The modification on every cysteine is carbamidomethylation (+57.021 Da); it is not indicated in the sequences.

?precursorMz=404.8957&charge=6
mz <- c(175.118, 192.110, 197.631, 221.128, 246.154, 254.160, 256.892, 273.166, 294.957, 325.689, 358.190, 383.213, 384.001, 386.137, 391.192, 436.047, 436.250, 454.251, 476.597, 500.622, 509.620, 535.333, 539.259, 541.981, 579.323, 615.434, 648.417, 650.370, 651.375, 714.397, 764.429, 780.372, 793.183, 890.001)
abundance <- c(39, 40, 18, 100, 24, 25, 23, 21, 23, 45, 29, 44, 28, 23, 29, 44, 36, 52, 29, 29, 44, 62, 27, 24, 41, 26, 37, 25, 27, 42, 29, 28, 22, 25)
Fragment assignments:
175.118: y1 +R
246.154: y2 +A
383.213: y3 +H
192.110: y3^2
454.251: y4 +A
650.370: y6 +PV
325.689: y6^2
221.128: a2
535.333: internal-PRPAL
648.417: internal-PRPALI
Match: TFPRPALIVHGGRDTGVPVAHAR
Match confidence: 60%

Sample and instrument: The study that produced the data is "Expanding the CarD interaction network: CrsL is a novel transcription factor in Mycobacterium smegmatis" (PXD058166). Sample origin: Mycolicibacterium smegmatis. The sample: material: cells; genotype: wild type (untagged); time: stationary phase (24 h); medium: Middlebrook 7H9 with 0.2% glycerol and 0.05% Tween 80; extract: anti-FLAG immunoprecipitation eluate. Enzymatic digestion was performed using trypsin. Precursors were fragmented using HCD; instrument: Orbitrap Fusion Lumos.